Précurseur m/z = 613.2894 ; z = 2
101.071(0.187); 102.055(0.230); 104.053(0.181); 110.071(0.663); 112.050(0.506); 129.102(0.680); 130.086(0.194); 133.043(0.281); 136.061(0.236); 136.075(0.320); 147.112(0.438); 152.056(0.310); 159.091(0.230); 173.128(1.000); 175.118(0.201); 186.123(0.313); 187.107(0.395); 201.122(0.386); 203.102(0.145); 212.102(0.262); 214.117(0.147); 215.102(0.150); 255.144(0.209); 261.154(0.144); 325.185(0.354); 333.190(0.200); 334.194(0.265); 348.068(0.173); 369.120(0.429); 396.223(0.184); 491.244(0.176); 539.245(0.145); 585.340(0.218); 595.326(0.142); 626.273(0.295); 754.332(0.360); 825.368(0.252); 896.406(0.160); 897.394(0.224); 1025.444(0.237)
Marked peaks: a2 at 173.128 | y1-18 at 129.102 | y1 at 147.112 | b2 at 201.122 | y8 at 754.332 | immonium Y at 136.075 | y6 at 626.273 | y9 at 825.368 | y11 at 1025.444 | immonium E at 102.055 | y1-17 at 130.086 | y10 at 896.406 | y5 at 539.245
Call: SIEAAGASGGYDK
Estimated confidence: 99%
Alternatives: none in contention
Modifications: none
Calculated mass: 1224.5622 Da
Bonds covered: 7 of 12
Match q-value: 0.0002
Neutral mass: 1224.564 Da
Peptide ends: one end was not made by the enzyme
Order taken from the database: S1-I2, G6-A7, G9-D12

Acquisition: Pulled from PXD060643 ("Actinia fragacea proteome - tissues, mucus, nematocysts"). Source organism: Actinia fragacea. Conditions of this sample: extract: SDT buffer protein extract, trypsin digest. The proteins had been digested by trypsin. The measurements were made on Q Exactive HF.